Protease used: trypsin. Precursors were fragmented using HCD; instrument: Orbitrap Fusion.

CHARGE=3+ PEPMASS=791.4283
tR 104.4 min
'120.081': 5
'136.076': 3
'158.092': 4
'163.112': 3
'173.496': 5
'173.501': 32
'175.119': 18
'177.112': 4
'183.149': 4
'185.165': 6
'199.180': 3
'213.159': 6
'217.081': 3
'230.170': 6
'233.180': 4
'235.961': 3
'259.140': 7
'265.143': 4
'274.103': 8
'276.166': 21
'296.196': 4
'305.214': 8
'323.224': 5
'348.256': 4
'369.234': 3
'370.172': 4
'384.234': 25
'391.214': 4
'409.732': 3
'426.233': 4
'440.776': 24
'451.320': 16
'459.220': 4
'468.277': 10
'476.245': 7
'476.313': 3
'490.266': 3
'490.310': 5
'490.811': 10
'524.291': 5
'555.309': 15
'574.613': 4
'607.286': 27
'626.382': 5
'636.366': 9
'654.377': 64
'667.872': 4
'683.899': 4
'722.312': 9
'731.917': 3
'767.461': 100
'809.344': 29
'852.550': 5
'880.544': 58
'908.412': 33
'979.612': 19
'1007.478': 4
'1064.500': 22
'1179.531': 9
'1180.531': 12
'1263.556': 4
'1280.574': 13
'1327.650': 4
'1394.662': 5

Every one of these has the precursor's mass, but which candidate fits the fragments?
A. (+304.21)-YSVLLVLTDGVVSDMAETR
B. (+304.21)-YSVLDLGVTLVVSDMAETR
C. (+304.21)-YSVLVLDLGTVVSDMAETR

A

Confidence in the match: firm
Annotated peaks: y1+ at 175.119 | y2+ at 276.166 | y4+ at 476.245 | y5+ at 607.286 | y6+ at 722.312 | y7+ at 809.344 | y8+ at 908.412 | y9+ at 1007.478 | y10+ at 1064.500 | y11+ at 1179.531 | y12+ at 1280.574 | b1+ at 468.277 | b2+ at 555.309 | b3+ at 654.377 | b4+ at 767.461 | b5+ at 880.544 | b6+ at 979.612 | y1-NH3+ at 158.092 | y2-NH3+ at 259.140 | y4-NH3+ at 459.220 | y12-NH3+ at 1263.556 | b3-H2O+ at 636.366 | a3+ at 626.382 | a5+ at 852.550 | VL-CO internal at 185.165 | VL internal at 213.159 | TD internal at 217.081 | TDG internal at 274.103 | imm. Y at 136.076 | tag ion at 305.214 | y11+ iso1 at 1180.531